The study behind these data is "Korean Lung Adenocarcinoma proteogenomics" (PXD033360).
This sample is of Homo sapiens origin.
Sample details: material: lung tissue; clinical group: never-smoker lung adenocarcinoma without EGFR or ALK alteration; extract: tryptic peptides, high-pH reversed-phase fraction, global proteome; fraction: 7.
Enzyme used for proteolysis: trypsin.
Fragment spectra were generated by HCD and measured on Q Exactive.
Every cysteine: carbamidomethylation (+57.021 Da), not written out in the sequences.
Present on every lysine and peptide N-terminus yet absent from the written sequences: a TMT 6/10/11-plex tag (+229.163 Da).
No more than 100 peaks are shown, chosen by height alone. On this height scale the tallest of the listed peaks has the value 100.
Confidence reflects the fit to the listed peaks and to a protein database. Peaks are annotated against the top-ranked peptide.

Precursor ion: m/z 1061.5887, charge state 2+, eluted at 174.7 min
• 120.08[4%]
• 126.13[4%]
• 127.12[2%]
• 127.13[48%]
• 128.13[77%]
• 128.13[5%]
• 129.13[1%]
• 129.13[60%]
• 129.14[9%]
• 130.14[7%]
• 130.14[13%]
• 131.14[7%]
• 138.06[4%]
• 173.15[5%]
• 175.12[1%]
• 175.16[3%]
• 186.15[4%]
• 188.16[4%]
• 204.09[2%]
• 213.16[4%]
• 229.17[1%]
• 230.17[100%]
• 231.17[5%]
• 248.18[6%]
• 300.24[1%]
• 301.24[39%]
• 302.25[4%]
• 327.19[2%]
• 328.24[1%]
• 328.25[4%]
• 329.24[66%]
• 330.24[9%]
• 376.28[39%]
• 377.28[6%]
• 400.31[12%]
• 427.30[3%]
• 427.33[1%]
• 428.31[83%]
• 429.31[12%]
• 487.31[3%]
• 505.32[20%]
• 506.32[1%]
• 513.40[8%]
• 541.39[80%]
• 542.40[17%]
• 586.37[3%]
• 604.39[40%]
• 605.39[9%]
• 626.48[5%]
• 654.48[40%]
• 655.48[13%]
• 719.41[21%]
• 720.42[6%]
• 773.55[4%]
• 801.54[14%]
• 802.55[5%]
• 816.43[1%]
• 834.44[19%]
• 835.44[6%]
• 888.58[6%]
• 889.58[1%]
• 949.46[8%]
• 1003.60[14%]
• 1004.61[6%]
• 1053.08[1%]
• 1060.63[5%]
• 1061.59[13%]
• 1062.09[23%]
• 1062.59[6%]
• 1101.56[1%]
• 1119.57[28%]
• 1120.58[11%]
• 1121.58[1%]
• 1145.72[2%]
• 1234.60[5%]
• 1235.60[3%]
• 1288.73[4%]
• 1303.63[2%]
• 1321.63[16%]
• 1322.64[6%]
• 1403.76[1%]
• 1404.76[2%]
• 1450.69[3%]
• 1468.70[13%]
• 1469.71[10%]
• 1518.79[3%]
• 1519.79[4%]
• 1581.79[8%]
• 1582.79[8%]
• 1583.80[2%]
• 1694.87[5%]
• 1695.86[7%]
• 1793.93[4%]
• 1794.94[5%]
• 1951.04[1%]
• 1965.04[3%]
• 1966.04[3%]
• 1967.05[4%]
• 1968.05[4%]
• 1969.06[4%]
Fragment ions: {"376.28": "y1 +K", "505.32": "y2 +E", "604.39": "y3 +V", "719.41": "y4 +D", "834.44": "y5 +D", "949.46": "y6 +D", "1119.57": "y8 +GL", "1234.60": "y9 +D", "1321.63": "y10 +S", "1468.70": "y11 +F", "1581.79": "y12 +L", "1694.87": "y13 +L", "1793.93": "y14 +V", "329.24": "b1 +V", "428.31": "b2 +V", "541.39": "b3 +L", "654.48": "b4 +L", "801.54": "b5 +F", "888.58": "b6 +S", "1003.60": "b7 +D", "1288.73": "b10 +GLD", "1403.76": "b11 +D", "1518.79": "b12 +D", "487.31": "y2-H2O", "816.43": "y5-H2O", "1101.56": "y8-H2O", "1303.63": "y10-H2O", "1450.69": "y11-H2O", "301.24": "a1", "400.31": "a2", "513.40": "a3", "626.48": "a4", "773.55": "a5", "1053.08": "precursor-NH3++", "1061.59": "precursor++", "213.16": "internal-VL", "120.08": "imm F", "230.17": "intact tag", "126.13": "reporter ion", "127.12": "reporter ion", "127.13": "reporter ion", "128.13": "reporter ion", "128.13": "reporter ion", "129.13": "reporter ion", "129.13": "reporter ion", "129.14": "reporter ion", "130.14": "reporter ion", "130.14": "reporter ion", "131.14": "reporter ion", "231.17": "intact tag M+1", "302.25": "a1 M+1", "330.24": "b1 M+1", "377.28": "y1 M+1", "429.31": "b2 M+1", "506.32": "y2 M+1", "542.40": "b3 M+1", "605.39": "y3 M+1", "655.48": "b4 M+1", "720.42": "y4 M+1", "802.55": "b5 M+1", "835.44": "y5 M+1", "889.58": "b6 M+1", "1004.61": "b7 M+1", "1062.09": "precursor++ M+1", "1062.59": "precursor++ M+2", "1120.58": "y8 M+1", "1121.58": "y8 M+2", "1235.60": "y9 M+1", "1322.64": "y10 M+1", "1404.76": "b11 M+1", "1469.71": "y11 M+1", "1519.79": "b12 M+1", "1582.79": "y12 M+1", "1583.80": "y12 M+2", "1695.86": "y13 M+1", "1794.94": "y14 M+1"}
Sequence: VVLLFSDGLDDDVEK
Assignment confidence: 0.99
Calculated monoisotopic mass: 2121.1611 Da; Precursor mass error: +0.8 ppm; Cleavages seen: 13 of 14; Source protein: Collagen alpha-6(VI) chain (COL6A6, A6NMZ7); Position in protein: 1298-1312; Protein's organism: Homo sapiens; Observed mass: 2121.163 Da